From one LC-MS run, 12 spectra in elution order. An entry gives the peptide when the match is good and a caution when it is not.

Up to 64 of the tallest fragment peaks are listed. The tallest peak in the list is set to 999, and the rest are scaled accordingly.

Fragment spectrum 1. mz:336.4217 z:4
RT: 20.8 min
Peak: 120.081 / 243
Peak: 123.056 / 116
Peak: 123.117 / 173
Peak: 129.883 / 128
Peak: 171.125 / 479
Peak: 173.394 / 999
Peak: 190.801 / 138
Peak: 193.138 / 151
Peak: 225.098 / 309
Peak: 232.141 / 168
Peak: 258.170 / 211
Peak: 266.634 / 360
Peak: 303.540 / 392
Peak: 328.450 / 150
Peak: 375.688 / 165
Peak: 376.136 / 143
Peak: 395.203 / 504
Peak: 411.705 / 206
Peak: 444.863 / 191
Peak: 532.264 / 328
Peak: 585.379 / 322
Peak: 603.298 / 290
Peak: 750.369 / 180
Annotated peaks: 120.081: Imm-F; 232.141: y2; 266.634: y4++; 375.688: y6++; 395.203: y3; 532.264: y4; 603.298: y5; 750.369: y6
Ranked matches:
1. SPSHLAFAHYGR (0.90)
Modifications: none | Backbone bonds with an ion: 5 of 11 | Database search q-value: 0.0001 | From protein: Hydroxyacylglutathione hydrolase (gloB1, A0A0D8FVL8) | Species: Ferrimicrobium acidiphilum

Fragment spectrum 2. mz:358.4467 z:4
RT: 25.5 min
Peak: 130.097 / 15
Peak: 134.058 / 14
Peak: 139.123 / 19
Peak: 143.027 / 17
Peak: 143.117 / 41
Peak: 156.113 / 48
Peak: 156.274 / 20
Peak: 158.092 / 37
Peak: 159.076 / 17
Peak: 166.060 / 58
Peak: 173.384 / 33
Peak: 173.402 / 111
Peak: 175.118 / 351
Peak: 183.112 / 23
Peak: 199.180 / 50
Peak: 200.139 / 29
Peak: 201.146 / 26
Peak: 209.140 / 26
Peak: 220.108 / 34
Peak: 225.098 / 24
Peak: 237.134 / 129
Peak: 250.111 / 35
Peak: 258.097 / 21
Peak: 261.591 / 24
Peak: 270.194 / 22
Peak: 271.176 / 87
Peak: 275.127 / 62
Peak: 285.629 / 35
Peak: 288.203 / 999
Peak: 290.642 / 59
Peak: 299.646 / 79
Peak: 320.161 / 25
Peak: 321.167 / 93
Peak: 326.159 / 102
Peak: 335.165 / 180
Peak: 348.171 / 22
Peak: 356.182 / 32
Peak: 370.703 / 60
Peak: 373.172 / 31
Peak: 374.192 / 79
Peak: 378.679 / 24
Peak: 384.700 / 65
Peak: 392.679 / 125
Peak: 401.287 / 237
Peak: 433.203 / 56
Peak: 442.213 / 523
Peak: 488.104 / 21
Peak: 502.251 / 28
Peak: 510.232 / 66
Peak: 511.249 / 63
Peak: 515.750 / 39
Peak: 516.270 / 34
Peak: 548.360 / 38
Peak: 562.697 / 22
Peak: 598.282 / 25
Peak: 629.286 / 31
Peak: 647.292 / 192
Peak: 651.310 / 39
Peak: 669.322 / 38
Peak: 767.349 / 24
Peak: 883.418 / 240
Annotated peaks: 158.092: y1-NH3; 159.076: int SA; 175.118: y1; 201.146: y3++; 209.140: a2; 225.098: int HS; 237.134: b2; 270.194: y2-H2O; 271.176: y2-NH3; 275.127: int HH; 288.203: y2; 290.642: b5-H2O++; 299.646: b5++; 326.159: b6-H2O++; 335.165: b6++; 356.182: b3-H2O; 373.172: int SAVD; 374.192: b3; 384.700: b7++; 401.287: y3; 433.203: b8-H2O++; 442.213: b8++; 511.249: b4; 515.750: b9++; 548.360: y4; 598.282: b5; 651.310: b6-H2O; 669.322: b6; 883.418: b8
Ranked matches:
1. VHHHSAVDFIIR (0.99)
Modifications: none | Backbone bonds with an ion: 10 of 11 | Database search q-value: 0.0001 | From protein: Uncharacterized protein (FEAC_05030, A0A0D8FX19) | Species: Ferrimicrobium acidiphilum

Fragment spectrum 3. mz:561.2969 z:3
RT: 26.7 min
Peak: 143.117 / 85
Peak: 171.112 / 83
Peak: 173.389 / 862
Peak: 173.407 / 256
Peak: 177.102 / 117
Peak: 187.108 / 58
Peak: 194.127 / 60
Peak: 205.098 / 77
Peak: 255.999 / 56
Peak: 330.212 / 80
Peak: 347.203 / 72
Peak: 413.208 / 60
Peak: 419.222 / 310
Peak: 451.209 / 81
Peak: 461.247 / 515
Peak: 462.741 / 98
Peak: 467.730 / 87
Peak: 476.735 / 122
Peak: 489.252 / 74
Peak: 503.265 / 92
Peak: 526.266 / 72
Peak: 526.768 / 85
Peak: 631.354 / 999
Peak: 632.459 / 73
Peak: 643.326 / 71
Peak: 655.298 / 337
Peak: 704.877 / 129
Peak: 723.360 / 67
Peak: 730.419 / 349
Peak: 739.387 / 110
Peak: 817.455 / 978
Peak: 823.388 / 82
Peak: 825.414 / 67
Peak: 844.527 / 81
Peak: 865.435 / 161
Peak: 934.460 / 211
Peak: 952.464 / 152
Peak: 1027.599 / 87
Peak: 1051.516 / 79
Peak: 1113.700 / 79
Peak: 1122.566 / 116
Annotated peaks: 143.117: int VA-CO; 171.112: int VA; 177.102: a2; 187.108: int SV; 205.098: b2; 347.203: y3; 461.247: y4; 467.730: b9-H2O++; 476.735: b9++; 526.266: b10++; 526.768: b10++ M+1; 631.354: y6; 655.298: b6; 730.419: y7; 739.387: y14++; 817.455: y8; 865.435: b8; 934.460: b9-H2O; 952.464: b9; 1027.599: y10; 1051.516: b10; 1122.566: b11
Ranked matches:
1. GFANHQPLSVAVNATR (0.99)
Modifications: none | Backbone bonds with an ion: 8 of 15 | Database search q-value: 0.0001 | From protein: Transport permease protein (drrB, A0A0D8FX84) | Species: Ferrimicrobium acidiphilum

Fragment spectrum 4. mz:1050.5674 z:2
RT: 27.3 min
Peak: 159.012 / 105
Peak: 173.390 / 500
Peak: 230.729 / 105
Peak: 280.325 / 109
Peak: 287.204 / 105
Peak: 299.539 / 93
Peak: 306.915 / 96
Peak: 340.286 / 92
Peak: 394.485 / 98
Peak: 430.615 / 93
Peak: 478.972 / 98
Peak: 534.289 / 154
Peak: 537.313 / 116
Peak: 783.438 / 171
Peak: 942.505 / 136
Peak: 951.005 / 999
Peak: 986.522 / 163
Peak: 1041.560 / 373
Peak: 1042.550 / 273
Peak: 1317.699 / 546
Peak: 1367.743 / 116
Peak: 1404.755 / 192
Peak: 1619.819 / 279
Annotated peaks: 534.289: y6; 783.438: b8; 951.005: y21++; 986.522: y22++; 1041.560: precursor-H2O++; 1317.699: y15; 1619.819: y18
Ranked matches:
1. KAPALTNSPVSSAAASITTGGAK (0.90)
Modifications: none | Backbone bonds with an ion: 5 of 22 | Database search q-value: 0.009 | From protein: NADH-quinone oxidoreductase subunit M (nuoM, A0A0D8FWL1) | Species: Ferrimicrobium acidiphilum

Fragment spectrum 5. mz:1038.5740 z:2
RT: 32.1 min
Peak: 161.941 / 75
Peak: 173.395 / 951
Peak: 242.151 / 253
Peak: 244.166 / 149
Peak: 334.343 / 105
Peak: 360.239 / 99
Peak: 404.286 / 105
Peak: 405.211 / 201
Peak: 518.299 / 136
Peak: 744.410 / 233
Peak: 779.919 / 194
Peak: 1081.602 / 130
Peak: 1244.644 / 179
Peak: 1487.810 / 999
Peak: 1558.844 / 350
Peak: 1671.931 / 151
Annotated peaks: 242.151: b3; 244.166: y2; 405.211: b4; 518.299: b5; 744.410: y13++; 779.919: y14++; 1081.602: b11-H2O; 1487.810: y13; 1558.844: y14; 1671.931: y15
Ranked matches:
1. AVAYIAPGKVEIQTIDYPK (0.90)
Modifications: none | Backbone bonds with an ion: 5 of 18 | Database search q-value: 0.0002 | From protein: Glutathione-independent formaldehyde dehydrogenase (fdhA, A0A0D8FW21) | Species: Ferrimicrobium acidiphilum

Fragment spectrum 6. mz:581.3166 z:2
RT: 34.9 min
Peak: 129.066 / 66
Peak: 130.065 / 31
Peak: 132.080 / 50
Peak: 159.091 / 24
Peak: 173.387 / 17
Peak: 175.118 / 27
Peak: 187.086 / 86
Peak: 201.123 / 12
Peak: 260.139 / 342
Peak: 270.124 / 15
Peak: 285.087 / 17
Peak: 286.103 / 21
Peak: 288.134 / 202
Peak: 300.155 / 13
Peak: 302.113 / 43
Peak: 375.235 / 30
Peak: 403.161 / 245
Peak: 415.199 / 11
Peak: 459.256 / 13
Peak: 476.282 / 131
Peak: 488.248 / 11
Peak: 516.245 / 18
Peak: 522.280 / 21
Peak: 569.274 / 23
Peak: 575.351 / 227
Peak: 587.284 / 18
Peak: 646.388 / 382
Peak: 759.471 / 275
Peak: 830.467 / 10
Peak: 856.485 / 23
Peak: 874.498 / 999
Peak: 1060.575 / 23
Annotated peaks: 159.091: Imm-W; 175.118: y1; 201.123: int VT; 260.139: a2; 270.124: b2-H2O; 288.134: b2; 300.155: int DLA; 302.113: int WD; 375.235: y3; 403.161: b3; 415.199: int WDL; 459.256: y4-NH3; 476.282: y4; 488.248: a4; 516.245: b4; 522.280: y9-NH3++; 569.274: b5-H2O; 575.351: y5; 587.284: b5; 646.388: y6; 759.471: y7; 856.485: y8-H2O; 874.498: y8; 1060.575: y9
Ranked matches:
1. TWDLAVTSLR (0.99)
Modifications: none | Backbone bonds with an ion: 8 of 9 | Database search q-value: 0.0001 | From protein: Uncharacterized protein (FEAC_21580, A0A0D8FUY4) | Species: Ferrimicrobium acidiphilum

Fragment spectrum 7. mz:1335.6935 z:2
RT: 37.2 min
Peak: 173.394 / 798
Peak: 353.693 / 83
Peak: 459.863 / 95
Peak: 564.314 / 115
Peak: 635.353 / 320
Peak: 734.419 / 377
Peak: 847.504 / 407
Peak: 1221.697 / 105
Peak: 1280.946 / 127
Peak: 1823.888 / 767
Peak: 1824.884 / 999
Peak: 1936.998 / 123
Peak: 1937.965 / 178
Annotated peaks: 564.314: b5; 635.353: b6; 734.419: b7; 847.504: b8; 1823.888: y17; 1824.884: y17 M+1
Ranked matches:
1. IEHALAVLPPAGATTTEIGDFYVER (0.60)

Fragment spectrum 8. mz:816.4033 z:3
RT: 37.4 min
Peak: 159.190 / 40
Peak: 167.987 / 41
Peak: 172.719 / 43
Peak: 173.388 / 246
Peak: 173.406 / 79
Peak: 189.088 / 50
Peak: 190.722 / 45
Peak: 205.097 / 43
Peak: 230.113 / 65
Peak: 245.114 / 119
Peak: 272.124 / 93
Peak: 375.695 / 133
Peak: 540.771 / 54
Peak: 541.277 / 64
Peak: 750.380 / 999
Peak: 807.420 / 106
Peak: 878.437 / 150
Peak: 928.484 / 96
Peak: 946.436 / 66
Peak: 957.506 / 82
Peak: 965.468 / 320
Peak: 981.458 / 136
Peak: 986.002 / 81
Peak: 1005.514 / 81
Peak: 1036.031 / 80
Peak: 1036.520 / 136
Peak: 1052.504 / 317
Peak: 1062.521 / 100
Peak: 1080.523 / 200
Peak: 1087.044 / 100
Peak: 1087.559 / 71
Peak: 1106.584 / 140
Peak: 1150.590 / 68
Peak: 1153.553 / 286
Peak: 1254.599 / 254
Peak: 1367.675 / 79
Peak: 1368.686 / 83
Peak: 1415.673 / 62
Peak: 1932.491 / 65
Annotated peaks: 189.088: b2; 272.124: b3-H2O; 375.695: y6++; 750.380: y6; 878.437: y7; 965.468: y8; 981.458: b9; 1052.504: y9; 1062.521: b10-H2O; 1080.523: b10; 1153.553: y10; 1254.599: y11; 1367.675: y12; 1368.686: y12 M+1
Ranked matches:
1. STTTNELYAVITTSSQPSEVYR (0.90)
Modifications: none | Backbone bonds with an ion: 9 of 21 | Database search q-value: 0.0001 | From protein: Prolyl tripeptidyl peptidase (ptpA3, A0A0D8FQ80) | Species: Ferrimicrobium acidiphilum

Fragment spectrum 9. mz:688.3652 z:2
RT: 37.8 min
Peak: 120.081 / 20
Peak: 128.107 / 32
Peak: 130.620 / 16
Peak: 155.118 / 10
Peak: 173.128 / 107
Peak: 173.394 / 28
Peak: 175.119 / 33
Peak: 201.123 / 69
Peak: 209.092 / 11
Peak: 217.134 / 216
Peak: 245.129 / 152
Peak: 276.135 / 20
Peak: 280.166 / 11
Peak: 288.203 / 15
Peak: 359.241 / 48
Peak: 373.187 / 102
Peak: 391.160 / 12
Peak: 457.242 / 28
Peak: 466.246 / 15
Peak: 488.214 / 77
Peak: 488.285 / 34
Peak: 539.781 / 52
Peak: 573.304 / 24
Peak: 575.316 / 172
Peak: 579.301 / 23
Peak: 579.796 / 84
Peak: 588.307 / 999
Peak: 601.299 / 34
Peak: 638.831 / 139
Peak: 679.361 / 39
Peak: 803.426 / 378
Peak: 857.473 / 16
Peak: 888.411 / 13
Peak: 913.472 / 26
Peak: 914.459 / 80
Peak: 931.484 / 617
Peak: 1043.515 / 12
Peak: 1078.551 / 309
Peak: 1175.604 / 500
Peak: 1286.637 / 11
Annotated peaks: 120.081: Imm-F; 173.128: a2; 175.119: y1; 201.123: b2; 217.134: int PF-CO; 245.129: int PF; 276.135: int FQ; 280.166: b3-H2O; 288.203: y2; 359.241: y3; 373.187: int PFQ; 391.160: int FQD; 457.242: y8-H2O++; 466.246: y8++; 488.214: int PFQD; 488.285: y4; 539.781: y9++; 573.304: b5; 575.316: y5; 579.301: y10-H2O++; 579.796: y10-NH3++; 588.307: y10++; 601.299: int PFQDL; 638.831: y11++; 679.361: precursor-H2O++; 803.426: y7; 913.472: y8-H2O; 914.459: y8-NH3; 931.484: y8; 1078.551: y9; 1175.604: y10
Ranked matches:
1. VTPFQDLSEALR (0.99)
Modifications: none | Backbone bonds with an ion: 10 of 11 | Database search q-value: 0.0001 | From protein: Ureidoglycolate lyase (FEAC_00460, A0A0D8FY25) | Species: Ferrimicrobium acidiphilum

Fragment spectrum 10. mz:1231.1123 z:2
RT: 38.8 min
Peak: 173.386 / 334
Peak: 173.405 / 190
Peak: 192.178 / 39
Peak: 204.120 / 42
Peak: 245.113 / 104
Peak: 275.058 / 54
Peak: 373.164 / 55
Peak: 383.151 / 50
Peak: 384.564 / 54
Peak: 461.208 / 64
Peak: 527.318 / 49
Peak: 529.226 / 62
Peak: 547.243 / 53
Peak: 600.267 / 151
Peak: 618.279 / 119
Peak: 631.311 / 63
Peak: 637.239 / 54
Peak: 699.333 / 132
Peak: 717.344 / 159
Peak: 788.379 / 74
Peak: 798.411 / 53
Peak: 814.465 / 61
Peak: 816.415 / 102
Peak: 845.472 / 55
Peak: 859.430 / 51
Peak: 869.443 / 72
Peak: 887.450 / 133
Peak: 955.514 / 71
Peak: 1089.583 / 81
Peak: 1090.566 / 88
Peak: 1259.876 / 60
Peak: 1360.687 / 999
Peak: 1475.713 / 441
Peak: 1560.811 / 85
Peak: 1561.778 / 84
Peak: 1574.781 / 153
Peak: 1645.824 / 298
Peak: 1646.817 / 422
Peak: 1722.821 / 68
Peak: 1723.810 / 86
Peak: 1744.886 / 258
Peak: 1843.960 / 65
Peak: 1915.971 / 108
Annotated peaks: 529.226: b6-H2O; 547.243: b6; 600.267: b7-H2O; 618.279: b7; 699.333: b8-H2O; 717.344: b8; 798.411: b9-H2O; 816.415: b9; 869.443: b10-H2O; 887.450: b10; 1089.583: y11; 1360.687: y14; 1475.713: y15; 1574.781: y16; 1645.824: y17; 1646.817: y17 M+1; 1744.886: y18; 1843.960: y19
Ranked matches:
1. ASDSSVAVVAVDPSSPFSGGAILGDR (0.90)
Modifications: none | Backbone bonds with an ion: 8 of 25 | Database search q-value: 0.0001 | From protein: Putative GTPase (FEAC_06530, A0A0D8FX37) | Species: Ferrimicrobium acidiphilum

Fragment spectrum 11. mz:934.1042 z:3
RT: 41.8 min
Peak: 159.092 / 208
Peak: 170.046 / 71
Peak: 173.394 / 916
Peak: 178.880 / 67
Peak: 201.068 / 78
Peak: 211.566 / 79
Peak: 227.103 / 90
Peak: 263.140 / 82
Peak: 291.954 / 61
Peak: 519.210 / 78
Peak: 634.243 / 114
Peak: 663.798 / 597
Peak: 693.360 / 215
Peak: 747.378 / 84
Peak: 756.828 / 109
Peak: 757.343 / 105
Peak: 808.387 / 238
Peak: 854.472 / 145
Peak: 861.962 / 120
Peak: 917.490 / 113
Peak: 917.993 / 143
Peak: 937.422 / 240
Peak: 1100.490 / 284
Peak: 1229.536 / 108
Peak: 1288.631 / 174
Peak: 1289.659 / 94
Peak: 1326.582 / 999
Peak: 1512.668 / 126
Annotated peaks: 159.092: Imm-W; 227.103: int PE; 519.210: int PEYE; 634.243: int PEYED; 663.798: y12++; 693.360: y7; 756.828: y13++; 808.387: y8; 854.472: b8; 937.422: y9; 1100.490: y10; 1229.536: y11; 1288.631: b12; 1326.582: y12; 1512.668: y13
Ranked matches:
1. VLDQVLGESAFEWPEYEDGSSVSTR (0.90)
Modifications: none | Backbone bonds with an ion: 8 of 24 | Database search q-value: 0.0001 | From protein: Transketolase (tkt1, A0A0D8FXP6) | Species: Ferrimicrobium acidiphilum

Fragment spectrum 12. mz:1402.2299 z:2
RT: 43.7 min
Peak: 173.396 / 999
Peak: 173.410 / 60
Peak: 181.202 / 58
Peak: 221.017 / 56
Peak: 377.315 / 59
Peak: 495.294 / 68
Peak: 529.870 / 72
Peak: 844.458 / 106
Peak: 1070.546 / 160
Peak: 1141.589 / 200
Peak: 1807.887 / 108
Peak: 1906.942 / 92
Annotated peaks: 495.294: b5-H2O; 844.458: y7; 1070.546: y9; 1141.589: y10; 1807.887: y16; 1906.942: y17
Ranked matches:
1. VQATLIDGVVGYEFGIAPEPTTEQLR (0.60)

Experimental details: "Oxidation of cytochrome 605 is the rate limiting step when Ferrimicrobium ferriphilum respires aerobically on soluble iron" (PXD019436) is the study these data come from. The sample under study is from Ferrimicrobium acidiphilum DSM 19497. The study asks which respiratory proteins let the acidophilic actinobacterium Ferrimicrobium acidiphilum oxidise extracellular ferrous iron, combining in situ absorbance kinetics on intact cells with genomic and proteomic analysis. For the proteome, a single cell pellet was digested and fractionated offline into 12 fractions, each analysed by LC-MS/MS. Experimental condition: run type: fraction series; strain: DSM 19497; material: cells; fraction: basic reverse phase fraction 11. The proteins had been digested by trypsin. Instrument: Orbitrap Fusion (fragmentation by HCD).